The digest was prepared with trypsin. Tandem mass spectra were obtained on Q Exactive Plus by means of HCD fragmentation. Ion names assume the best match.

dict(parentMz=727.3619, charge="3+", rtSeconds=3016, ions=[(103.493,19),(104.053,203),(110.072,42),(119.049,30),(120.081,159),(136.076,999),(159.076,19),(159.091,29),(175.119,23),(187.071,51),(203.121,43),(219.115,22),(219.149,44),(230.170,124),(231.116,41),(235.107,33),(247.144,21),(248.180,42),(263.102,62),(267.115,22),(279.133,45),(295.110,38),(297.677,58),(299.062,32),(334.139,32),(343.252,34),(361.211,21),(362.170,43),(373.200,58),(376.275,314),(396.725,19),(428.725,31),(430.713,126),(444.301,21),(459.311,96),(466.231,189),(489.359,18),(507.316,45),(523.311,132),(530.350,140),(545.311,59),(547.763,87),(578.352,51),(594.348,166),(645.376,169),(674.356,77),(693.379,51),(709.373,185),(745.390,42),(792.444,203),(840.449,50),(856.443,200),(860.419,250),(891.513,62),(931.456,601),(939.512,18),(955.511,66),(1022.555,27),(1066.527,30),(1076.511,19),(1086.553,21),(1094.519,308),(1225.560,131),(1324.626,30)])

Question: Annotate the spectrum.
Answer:
376.28	y1 +K[+229.1629]
523.31	y2 +M[+15.9949]
594.35	y3 +A
297.68	y3(2+)
709.37	y4 +D
856.44	y5 +F
428.73	y5(2+)
955.51	y6 +V
1086.55	y7 +M
343.25	b1 +[+229.1629]-L
545.31	b3 +SD
674.36	b4 +E
745.39	b5 +A
860.42	b6 +D
931.46	b7 +A
1094.52	b8 +Y
1225.56	b9 +M
1324.63	b10 +V
459.31	y2-64
530.35	y3-64
645.38	y4-64
792.44	y5-64
396.73	y5-64(2+)
891.51	y6-64
1022.56	y7-64
1076.51	b8-18
1066.53	a8
159.08	internal-AD-28
187.07	internal-AD
203.12	internal-MV-28
219.15	internal-VF-28
231.12	internal-MV
235.11	internal-AY
247.14	internal-VF
263.10	internal-FD
267.12	internal-YM-28
295.11	internal-YM
334.14	internal-FDA
362.17	internal-VFD
104.05	immonium M
120.08	immonium F
136.08	immonium Y
230.17	whole tag

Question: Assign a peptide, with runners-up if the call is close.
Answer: [+229.1629]-LSDEADAYMVFDAM[+15.9949]K[+229.1629], firm, 99%

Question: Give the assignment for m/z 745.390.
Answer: m/z 745.390, ion b5, the first 5 residues (LSDEA), charge 1+.

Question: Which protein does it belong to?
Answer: DNA-binding protein (DQK91_02455, A0A6P1ZLI1), residues 56 to 70.

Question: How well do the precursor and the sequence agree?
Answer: From the calculated m/z, 727.3600, an error of +2.6 ppm follows.

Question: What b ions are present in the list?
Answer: b1, b3, b4, b5, b6, b7, b8, b9 and b10.